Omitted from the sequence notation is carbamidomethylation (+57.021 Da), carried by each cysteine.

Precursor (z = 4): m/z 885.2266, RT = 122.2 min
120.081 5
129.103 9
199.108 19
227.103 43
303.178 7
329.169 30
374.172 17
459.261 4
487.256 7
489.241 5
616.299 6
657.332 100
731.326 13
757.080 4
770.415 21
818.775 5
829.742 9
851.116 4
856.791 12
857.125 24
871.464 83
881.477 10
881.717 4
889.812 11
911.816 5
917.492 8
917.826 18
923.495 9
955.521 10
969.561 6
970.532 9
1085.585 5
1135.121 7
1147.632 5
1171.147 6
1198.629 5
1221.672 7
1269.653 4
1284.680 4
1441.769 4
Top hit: PEFLEDPSVLTKDKLKSELVANNVTLPAGEQR (99%)
Modified residues: none; Formula: C156H257N41O52; Theoretical neutral mass: 3536.8726 Da; Error: +1.3 ppm; From protein: Lamina-associated polypeptide 2, isoform alpha (TMPO, P42166); Organism: Homo sapiens; Measured neutral mass: 3536.877 Da
Peak assignments:
120.081 → immonium F
199.108 → a2
227.103 → b2
303.178 → y2
329.169 → y6^2
374.172 → b3
459.261 → a4
487.256 → b4
489.241 → y4
616.299 → b5
657.332 → y6
731.326 → b6
757.080 → b20^3
770.415 → y7
818.775 → b22^3
856.791 → b23^3
857.125 → b23^3 M+1
871.464 → y8
889.812 → b24^3
923.495 → b25^3
955.521 → b17-H2O^2
970.532 → y9
1085.585 → b19^2
1135.121 → b20^2
1198.629 → y11
1269.653 → y12
1284.680 → b23^2

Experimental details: The sample was taken from Homo sapiens. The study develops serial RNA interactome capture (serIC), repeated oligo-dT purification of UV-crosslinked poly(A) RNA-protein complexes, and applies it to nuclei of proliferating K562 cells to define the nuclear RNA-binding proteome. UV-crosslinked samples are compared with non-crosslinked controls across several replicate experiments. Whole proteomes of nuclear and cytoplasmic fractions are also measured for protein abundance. Experimental condition: strain: K562; material: cytoplasmic fraction; extract: total protein; method: nanoLC-MS/MS Q Exactive Plus, data-dependent. Digest: trypsin. Fragmentation = HCD.